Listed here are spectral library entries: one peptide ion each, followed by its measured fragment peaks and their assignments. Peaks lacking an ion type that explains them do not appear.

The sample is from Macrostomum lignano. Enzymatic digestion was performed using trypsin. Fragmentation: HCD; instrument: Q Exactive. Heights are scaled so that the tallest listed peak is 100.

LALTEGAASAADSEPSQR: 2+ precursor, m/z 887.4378
101.072|11 immonium Q
157.134|17 a2
175.119|33 y1
185.129|59 b2
197.129|13 int(LT-H2O)
215.140|26 int(LT)
231.097|12 int(TE)
268.165|17 int(ALT-H2O)
286.176|13 int(ALT)
288.118|12 int(TEG)
298.213|19 b3
381.251|15 b4-H2O
399.261|12 b4
470.236|17 y4-NH3
487.263|100 y4
638.351|12 b7-H2O
703.337|56 y6
818.364|32 y7
889.401|52 y8
960.439|47 y9
1047.470|85 y10
1118.507|76 y11
1189.543|28 y12
1246.567|75 y13
1375.611|33 y14
1476.653|20 y15
Probability correct: 99%

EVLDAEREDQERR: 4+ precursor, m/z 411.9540
102.056|46 a1
112.087|18 immonium R-NH3
158.093|14 y1-NH3
166.114|31 y2²⁺
175.119|81 y1
201.124|39 a2
294.664|59 y4²⁺
396.862|78 y9³⁺
435.205|100 y10³⁺
472.900|75 y11³⁺
586.278|16 y9-NH3²⁺
643.790|20 y10-NH3²⁺
Probability correct: 98%

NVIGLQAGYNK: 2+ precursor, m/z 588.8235
101.071|6 immonium Q
129.102|20 y1-H2O
130.086|7 y1-NH3
136.076|23 immonium Y
143.118|5 int(IG-CO)
147.113|5 y1
171.113|5 int(IG)
186.124|100 a2
214.119|28 b2
242.149|4 int(LQ)
244.129|4 y2-NH3
261.156|10 y2
299.171|5 int(GLQ)
327.203|6 b3
370.209|5 int(GLQA)
481.240|10 y4
552.279|10 y5
663.307|4 y6-NH3
850.444|14 y8
963.527|12 y9
Probability correct: 99%

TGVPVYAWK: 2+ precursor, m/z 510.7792
129.103|28 y1-H2O
130.087|15 y1-NH3
131.082|35 a2
136.076|16 immonium Y
147.113|26 y1
159.077|96 b2
159.092|50 immonium W
169.134|100 int(VP-CO)
197.129|66 int(VP)
207.112|5 int(YA-CO)
235.108|8 int(YA)
258.123|9 int(AW)
258.145|14 b3
316.165|8 y2-NH3
333.192|60 y2
334.176|8 int(VYA)
360.192|66 int(PVY)
382.211|31 y6²⁺
404.229|39 y3
421.186|6 int(YAW)
431.229|65 int(PVYA)
567.293|54 y4
617.308|9 int(PVYAW)
666.362|28 y5
763.414|74 y6
Probability correct: 99%

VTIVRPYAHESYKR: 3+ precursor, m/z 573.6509
110.072|76 immonium H
173.129|42 a2
175.119|77 y1
183.113|10 b2-H2O
187.144|25 int(TI-CO)
201.124|31 b2
215.139|12 int(TI)
410.209|18 y6²⁺
540.627|14 y13³⁺
553.310|34 y4
575.786|8 y9²⁺
682.352|35 y5
703.371|30 y11²⁺
759.913|72 y12²⁺
801.928|11 y13-NH3²⁺
810.437|100 y13²⁺
819.411|9 y6
872.535|13 a8
900.531|24 b8
1150.565|13 y9
Probability correct: 99%